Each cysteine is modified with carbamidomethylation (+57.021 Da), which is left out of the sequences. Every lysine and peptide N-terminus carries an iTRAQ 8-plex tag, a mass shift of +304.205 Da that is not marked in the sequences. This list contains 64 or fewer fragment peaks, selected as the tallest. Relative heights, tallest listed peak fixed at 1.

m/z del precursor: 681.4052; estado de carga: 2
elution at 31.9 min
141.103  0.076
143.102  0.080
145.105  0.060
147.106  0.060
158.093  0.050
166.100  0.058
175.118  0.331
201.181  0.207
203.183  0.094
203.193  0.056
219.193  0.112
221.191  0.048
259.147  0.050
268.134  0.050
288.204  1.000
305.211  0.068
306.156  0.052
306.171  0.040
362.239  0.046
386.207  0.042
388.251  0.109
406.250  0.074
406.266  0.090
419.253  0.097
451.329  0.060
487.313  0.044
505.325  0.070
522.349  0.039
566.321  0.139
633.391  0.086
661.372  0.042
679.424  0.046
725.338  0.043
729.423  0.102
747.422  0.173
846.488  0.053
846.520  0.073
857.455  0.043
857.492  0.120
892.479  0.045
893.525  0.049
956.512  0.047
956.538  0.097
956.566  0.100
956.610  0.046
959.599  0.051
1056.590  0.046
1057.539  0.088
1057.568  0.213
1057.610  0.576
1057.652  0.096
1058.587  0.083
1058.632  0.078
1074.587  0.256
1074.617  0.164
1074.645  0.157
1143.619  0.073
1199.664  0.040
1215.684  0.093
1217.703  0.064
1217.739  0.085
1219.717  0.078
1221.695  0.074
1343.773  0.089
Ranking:
1. TVQNVLDLR (near certain)
Elemental formula: C52[13C]7H104N17[15N]O18 | Calculated monoisotopic mass: 1360.7981 Da | Precursor mass error: -1.7 ppm | Backbone bonds with an ion: 8 of 8 | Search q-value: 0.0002 | Source protein: Neuron navigator 1 (NAV1, A0ABI7W809) | Organism: Felis catus | Observed mass: 1360.796 Da | Stretches of unproven order: none
Explained peaks: 175.118 (y1), 288.204 (y2), 729.423 (y6), 857.492 (y7), 956.566 (y8), 406.266 (b1), 505.325 (b2), 633.391 (b3), 747.422 (b4), 846.488 (b5), 959.599 (b6), 1074.617 (b7), 158.093 (y1-NH3), 386.207 (y3-NH3), 487.313 (b2-H2O), 1056.590 (b7-H2O), 1057.568 (b7-NH3)

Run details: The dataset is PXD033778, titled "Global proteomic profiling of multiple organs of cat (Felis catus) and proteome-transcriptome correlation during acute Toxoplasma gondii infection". The sample was taken from Felis catus. Sample details: time: 7 days post-infection. Proteolytic enzyme: trypsin. Instrument = TripleTOF 5600.